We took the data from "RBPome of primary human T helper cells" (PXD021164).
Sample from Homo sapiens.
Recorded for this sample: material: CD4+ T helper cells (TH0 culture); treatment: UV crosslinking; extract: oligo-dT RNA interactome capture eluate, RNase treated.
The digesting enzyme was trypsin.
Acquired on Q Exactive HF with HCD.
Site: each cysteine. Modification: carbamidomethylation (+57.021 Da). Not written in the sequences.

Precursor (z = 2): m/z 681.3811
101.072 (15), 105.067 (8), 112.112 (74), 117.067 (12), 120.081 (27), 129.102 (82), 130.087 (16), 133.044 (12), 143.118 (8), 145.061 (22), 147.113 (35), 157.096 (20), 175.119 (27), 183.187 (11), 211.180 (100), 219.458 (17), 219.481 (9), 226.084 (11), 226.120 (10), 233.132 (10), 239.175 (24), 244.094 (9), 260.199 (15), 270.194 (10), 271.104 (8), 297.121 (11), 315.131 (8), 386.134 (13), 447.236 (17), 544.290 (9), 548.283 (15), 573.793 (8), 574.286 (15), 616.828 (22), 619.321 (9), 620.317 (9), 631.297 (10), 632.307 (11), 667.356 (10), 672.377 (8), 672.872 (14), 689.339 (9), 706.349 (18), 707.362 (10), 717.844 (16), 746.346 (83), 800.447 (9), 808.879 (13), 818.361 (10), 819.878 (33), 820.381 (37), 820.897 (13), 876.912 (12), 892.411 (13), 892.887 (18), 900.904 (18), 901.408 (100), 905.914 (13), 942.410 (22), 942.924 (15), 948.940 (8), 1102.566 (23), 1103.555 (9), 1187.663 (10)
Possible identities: {"RIPW[Trp->Kynurenin]TAASSQLK": 0.35}
Observed mass: 1360.748 Da
Peak labels: 147.113 y(1), 260.199 y(2), 270.194 b(2), 800.447 b(7), 1102.566 b(10), 129.102 y(1)-H2O, 130.087 y(1)-NH3, 1187.663 y(11)-H2O, 672.377 precursor-H2O^2+, 672.872 precursor-NH3^2+, 101.072 Imm-Q